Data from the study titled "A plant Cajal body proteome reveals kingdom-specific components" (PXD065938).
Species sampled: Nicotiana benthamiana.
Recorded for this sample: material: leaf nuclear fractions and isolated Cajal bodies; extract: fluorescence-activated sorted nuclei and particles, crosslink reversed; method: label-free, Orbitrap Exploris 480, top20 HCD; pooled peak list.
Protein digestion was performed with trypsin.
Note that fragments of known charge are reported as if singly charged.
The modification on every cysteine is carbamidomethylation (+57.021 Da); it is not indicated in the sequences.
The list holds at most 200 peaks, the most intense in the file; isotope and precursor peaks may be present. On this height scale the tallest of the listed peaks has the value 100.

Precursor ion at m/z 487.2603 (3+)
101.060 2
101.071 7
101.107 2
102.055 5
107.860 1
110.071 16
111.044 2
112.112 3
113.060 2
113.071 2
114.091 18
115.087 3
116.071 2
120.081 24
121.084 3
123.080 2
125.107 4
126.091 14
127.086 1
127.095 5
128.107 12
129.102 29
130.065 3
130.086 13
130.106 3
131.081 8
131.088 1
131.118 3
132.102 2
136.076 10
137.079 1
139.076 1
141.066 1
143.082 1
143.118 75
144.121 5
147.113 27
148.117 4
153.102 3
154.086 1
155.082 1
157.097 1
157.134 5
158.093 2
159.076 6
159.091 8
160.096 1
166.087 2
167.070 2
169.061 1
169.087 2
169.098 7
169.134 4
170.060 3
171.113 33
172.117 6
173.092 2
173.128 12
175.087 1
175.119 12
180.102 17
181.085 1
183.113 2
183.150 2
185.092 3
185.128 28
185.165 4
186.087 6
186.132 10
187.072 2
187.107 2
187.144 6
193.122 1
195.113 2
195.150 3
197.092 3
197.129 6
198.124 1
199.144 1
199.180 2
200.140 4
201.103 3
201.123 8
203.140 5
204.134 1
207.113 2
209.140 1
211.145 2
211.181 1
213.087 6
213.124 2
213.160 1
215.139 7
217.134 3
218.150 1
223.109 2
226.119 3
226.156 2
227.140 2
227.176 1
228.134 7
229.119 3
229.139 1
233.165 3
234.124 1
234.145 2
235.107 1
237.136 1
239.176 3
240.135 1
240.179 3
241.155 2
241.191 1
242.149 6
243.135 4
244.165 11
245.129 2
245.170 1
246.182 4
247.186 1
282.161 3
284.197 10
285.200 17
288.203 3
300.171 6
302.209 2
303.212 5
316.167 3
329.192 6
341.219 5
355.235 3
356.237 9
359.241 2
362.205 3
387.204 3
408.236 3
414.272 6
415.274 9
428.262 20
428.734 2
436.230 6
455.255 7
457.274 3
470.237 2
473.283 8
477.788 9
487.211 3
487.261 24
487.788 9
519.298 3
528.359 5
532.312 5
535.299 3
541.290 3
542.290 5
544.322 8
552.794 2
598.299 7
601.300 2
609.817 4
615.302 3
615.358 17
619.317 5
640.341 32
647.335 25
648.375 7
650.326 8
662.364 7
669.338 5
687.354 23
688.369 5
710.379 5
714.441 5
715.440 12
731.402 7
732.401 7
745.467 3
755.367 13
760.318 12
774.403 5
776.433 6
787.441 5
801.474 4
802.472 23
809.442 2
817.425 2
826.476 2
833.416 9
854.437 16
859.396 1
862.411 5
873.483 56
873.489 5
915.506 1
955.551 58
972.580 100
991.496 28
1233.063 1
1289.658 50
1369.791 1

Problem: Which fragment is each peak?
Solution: 175.119 (y1), 329.192 (y3), 428.262 (y4), 640.341 (y6), 755.367 (y7), 854.437 (y8), 991.496 (y9), 552.794 (y10^2), 609.817 (y11^2), 1289.658 (y12), 171.113 (b2), 242.149 (b3), 158.093 (y1-NH3), 601.300 (y11-NH3^2), 153.102 (b2-H2O), 143.118 (a2), 487.261 (precursor^3), 436.230 (int. ANLH), 110.071 (imm H), 144.121 (a2 iso1), 172.117 (b2 iso1)

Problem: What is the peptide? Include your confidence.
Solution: GLANLHVDPDVGPR
Assignment confidence: 0.99
Could also be: nothing close

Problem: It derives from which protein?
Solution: YTH domain-containing family protein (LOC104225980, A0A1U7WPH8, Nicotiana sylvestris), residues 305 to 318; it is shared, with other genes numbering 1.

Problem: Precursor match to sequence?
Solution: Calculated m/z: 487.2599; error: +0.8 ppm.

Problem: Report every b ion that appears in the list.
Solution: b2 and b3.

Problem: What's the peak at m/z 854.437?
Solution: m/z 854.437: y8, the last 8 residues (VDPDVGPR), charge 1+.